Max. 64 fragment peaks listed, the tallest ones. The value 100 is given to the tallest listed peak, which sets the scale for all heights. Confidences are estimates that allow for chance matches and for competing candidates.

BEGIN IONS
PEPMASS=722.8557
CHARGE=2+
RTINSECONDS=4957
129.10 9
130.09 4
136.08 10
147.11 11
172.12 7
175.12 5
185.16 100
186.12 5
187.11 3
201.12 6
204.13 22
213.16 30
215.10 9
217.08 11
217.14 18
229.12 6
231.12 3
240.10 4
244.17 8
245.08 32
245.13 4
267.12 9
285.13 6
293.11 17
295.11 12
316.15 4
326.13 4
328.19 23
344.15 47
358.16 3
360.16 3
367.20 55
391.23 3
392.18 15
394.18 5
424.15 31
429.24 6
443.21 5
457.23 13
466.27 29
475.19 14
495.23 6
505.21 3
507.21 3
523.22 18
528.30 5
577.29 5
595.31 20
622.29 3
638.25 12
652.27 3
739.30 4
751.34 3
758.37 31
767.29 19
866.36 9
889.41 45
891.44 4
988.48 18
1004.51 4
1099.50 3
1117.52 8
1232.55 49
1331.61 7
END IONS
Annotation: y1-H2O at 129.10, y1-NH3 at 130.09, Imm-Y at 136.08, y1 at 147.11, a2 at 185.16, y2-H2O at 186.12, y2-NH3 at 187.11, int EV-CO at 201.12, y2 at 204.13, b2 at 213.16, int VD at 215.10, int DE-CO at 217.08, int EV at 229.12, int VM at 231.12, int DE at 245.08, int MY-CO at 267.12, int YE at 293.11, int MY at 295.11, int VDE-H2O at 326.13, b3 at 328.19, int VDE at 344.15, int EVM at 360.16, y3 at 367.20, int YEV at 392.18, int MYE at 424.15, a4 at 429.24, int VDEV at 443.21, b4 at 457.23, y4 at 466.27, int DEVM at 475.19, int EVMY at 523.22, y5 at 595.31, y6 at 758.37, y7 at 889.41, y8 at 988.48, y9-H2O at 1099.50, y9 at 1117.52, y10 at 1232.55, y11 at 1331.61
Potential peptides:
  LVDEVMYEVYGK - high, 99%
Mods: none; Elemental formula: C66H101N13O21S; Precursor error: +0.9 ppm; Matched intensity: 83%; Bonds covered: 11 of 11; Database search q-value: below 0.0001; Source protein: Translationally-controlled tumor protein homolog (g.12100, A0A1B6F2F2); Order not shown by the fragments: none

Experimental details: Protease for the digest: trypsin. The mass spectrometer was Orbitrap Fusion Lumos.